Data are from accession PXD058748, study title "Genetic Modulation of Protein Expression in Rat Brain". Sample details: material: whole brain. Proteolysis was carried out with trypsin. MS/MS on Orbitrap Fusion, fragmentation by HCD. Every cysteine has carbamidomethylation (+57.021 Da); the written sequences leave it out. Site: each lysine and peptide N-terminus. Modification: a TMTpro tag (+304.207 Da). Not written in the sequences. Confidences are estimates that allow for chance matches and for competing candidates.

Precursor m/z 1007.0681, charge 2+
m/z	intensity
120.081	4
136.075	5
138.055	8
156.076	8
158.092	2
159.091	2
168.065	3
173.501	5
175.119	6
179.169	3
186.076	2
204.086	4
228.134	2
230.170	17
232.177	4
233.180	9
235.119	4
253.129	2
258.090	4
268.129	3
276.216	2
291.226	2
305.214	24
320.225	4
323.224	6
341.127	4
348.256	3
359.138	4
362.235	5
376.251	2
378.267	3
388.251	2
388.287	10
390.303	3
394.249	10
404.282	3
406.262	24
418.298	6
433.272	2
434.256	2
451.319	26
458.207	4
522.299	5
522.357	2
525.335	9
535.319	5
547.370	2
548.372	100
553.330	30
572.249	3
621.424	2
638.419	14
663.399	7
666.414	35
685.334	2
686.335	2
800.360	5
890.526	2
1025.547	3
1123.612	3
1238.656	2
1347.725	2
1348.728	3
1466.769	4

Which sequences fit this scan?
#1 TFLPCTVNLDPK, 0.99

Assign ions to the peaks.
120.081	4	immonium F
136.075	5	?
138.055	8	?
156.076	8	?
158.092	2	?
159.091	2	?
168.065	3	?
173.501	5	?
175.119	6	?
179.169	3	?
186.076	2	?
204.086	4	?
228.134	2	internal NL
230.170	17	?
232.177	4	?
233.180	9	?
235.119	4	?
253.129	2	?
258.090	4	internal PC
268.129	3	?
276.216	2	?
291.226	2	?
305.214	24	tag ion
320.225	4	?
323.224	6	?
341.127	4	internal PCT-H2O
348.256	3	?
359.138	4	internal PCT
362.235	5	?
376.251	2	?
378.267	3	a1
388.251	2	?
388.287	10	?
390.303	3	?
394.249	10	?
404.282	3	?
406.262	24	b1
418.298	6	?
433.272	2	?
434.256	2	?
451.319	26	y1
458.207	4	internal PCTV
522.299	5	?
522.357	2	?
525.335	9	a2
535.319	5	b2-H2O
547.370	2	?
548.372	100	y2
553.330	30	b2
572.249	3	internal PCTVN
621.424	2	?
638.419	14	a3
663.399	7	y3
666.414	35	b3
685.334	2	internal PCTVNL
686.335	2	?
800.360	5	?
890.526	2	y5
1025.547	3	?
1123.612	3	b7
1238.656	2	?
1347.725	2	y9
1348.728	3	?
1466.769	4	?

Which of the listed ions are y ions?
y1, y2, y3, y5 and y9.

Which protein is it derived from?
Kinase D-interacting substrate of 220 kDa (Kidins220, Q9EQG6), residues 1046 to 1057.

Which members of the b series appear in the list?
b1, b2, b3 and b7.